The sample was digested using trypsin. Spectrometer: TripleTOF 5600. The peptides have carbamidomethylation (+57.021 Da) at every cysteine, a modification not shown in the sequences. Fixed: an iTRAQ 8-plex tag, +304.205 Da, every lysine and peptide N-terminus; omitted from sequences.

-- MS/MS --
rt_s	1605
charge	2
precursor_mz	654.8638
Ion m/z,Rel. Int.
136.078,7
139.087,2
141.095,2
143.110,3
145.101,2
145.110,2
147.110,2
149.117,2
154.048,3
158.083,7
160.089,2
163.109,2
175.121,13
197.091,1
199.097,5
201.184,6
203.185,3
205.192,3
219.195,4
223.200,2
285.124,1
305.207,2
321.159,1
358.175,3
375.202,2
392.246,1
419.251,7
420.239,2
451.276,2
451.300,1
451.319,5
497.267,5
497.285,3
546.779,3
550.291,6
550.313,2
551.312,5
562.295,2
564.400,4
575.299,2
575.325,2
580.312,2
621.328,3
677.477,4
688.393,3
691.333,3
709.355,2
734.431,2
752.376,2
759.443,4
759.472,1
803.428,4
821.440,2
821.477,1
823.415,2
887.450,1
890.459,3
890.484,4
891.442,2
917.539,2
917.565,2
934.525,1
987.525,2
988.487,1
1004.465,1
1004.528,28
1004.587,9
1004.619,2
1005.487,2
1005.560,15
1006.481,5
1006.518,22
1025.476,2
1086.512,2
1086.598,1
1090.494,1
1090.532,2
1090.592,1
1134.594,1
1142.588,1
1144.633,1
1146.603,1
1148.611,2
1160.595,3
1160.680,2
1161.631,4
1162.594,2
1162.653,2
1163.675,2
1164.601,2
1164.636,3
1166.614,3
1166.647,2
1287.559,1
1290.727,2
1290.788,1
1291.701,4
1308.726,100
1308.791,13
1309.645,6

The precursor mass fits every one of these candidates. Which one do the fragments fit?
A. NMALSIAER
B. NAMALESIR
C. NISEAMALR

Best fit: A

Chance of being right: 99%
Ion assignments:
175.121 y1
358.175 y3-NH3
375.202 y3
419.251 b1
550.291 b2
575.325 y5
621.328 b3
688.393 y6
734.431 b4
759.443 y7
803.428 b5-H2O
821.440 b5
890.484 y8
934.525 b6
1005.560 b7
1134.594 b8